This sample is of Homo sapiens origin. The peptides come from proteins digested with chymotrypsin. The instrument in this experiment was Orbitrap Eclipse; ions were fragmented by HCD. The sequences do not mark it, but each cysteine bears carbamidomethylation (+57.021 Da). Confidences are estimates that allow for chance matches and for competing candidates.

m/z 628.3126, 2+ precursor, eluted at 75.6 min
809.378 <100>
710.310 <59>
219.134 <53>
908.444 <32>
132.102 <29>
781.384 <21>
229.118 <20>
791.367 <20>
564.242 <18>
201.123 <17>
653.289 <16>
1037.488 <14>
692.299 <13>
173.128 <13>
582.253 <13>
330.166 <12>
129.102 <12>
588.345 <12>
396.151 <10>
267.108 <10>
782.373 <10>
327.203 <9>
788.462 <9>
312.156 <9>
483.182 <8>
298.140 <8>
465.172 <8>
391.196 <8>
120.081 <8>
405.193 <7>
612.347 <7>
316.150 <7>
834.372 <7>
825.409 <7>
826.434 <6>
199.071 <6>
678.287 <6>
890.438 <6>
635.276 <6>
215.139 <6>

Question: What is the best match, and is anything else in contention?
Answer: {"EHESVAGVVESL": "confident, 99%"}

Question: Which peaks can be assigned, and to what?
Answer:
y1	132.10
y2-18	201.12
y2	219.13
internal-VE	229.12
b2	267.11
internal-ESV-18	298.14
internal-ESV	316.15
internal-VAGV	327.20
y3-18	330.17
b3	396.15
b8(2+)	405.19
b4-18	465.17
b4	483.18
b5-18	564.24
b5	582.25
b6-18	635.28
b6	653.29
b7-18	692.30
b7	710.31
a8	781.38
b8-18	791.37
b8	809.38
b9-18	890.44
b9	908.44
b10	1037.49

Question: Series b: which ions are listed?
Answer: b2, b3, b4, b5, b6, b7, b8, b9 and b10.

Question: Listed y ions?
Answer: y1 and y2.